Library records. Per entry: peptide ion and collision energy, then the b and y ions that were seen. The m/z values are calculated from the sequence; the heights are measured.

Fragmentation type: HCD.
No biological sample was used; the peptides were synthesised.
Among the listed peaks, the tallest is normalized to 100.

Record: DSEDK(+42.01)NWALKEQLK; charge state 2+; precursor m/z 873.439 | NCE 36
147.113 65 y1
203.066 27 b2
260.197 59 y2
332.109 24 b3
388.255 29 y3
517.298 74 y4
617.241 34 b5
645.393 77 y5
758.477 75 y6
829.514 100 y7
917.364 12 b7
1015.594 82 y8
1129.636 57 y9

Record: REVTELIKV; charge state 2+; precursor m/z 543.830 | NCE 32
118.086 2 y1
246.181 45 y2
359.265 3 y3
364.701 1 b6²⁺
472.349 2 y4
486.267 2 b4
615.310 42 b5
728.394 78 b6
841.478 100 b7
969.573 2 b8

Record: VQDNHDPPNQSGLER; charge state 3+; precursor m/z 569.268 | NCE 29
175.119 6 y1
228.134 26 b2
355.149 8 b6²⁺
403.675 10 b7²⁺
450.730 5 y8²⁺
474.267 56 y4
499.257 79 y9²⁺
509.223 8 b9²⁺
561.299 100 y5
689.358 48 y6
709.290 53 b6
739.835 53 y13²⁺
803.401 24 y7
803.864 24 y14²⁺
806.343 22 b7
900.453 9 y8
997.506 44 y9
1017.438 20 b9

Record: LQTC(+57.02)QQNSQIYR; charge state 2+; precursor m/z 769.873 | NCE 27
175.119 15 y1
242.150 55 b2
338.182 36 y2
343.198 13 b3
451.266 18 y3
503.228 4 b4
518.762 2 y8²⁺
579.325 12 y4
598.777 8 y9²⁺
631.287 5 b5
649.301 22 y10²⁺
666.357 23 y5
713.331 7 y11²⁺
759.345 3 b6
780.400 35 y6
873.388 2 b7
908.458 35 y7
960.420 3 b8
1036.517 35 y8
1088.479 2 b9
1196.548 38 y9
1201.563 3 b10
1297.595 100 y10

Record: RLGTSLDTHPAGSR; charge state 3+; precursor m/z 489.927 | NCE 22
244.135 14 y5²⁺
363.188 71 y7²⁺
487.262 100 y5
491.259 57 b9²⁺
743.405 43 b7

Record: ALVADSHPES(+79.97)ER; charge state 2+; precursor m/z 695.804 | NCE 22
175.119 23 y1
185.128 39 b2
284.197 40 b3
304.162 62 y2
470.261 31 b5
554.209 63 y9²⁺
557.293 21 b6
603.743 91 y10²⁺
694.352 100 b7
697.255 67 y5
834.314 25 y6
921.346 62 y7
1036.373 40 y8
1107.410 50 y9

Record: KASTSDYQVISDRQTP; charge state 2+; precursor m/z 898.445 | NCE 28
116.071 4 y1
200.139 17 b2
217.118 6 y2
287.171 14 b3
388.219 8 b4
475.251 5 b5
501.278 41 y4
590.278 62 b6
616.305 14 y5
703.337 82 y6
726.360 13 b13²⁺
753.341 16 b7
790.389 28 b14²⁺
816.421 65 y7
840.913 100 b15²⁺
881.400 25 b8
915.489 44 y8
980.468 31 b9
1043.548 27 y9
1093.552 33 b10
1180.584 7 b11
1206.611 39 y10
1295.611 12 b12
1321.638 12 y11
1408.670 17 y12
1596.750 7 y14

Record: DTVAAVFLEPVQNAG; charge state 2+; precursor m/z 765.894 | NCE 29
147.076 7 y2
217.082 11 b2
261.119 12 y3
316.150 28 b3
387.187 40 b4
389.178 24 y4
458.225 71 b5
557.293 38 b6
585.299 100 y6
704.361 15 b7
714.342 24 y7
817.445 10 b8
946.488 9 b9
974.494 16 y9
1073.563 5 y10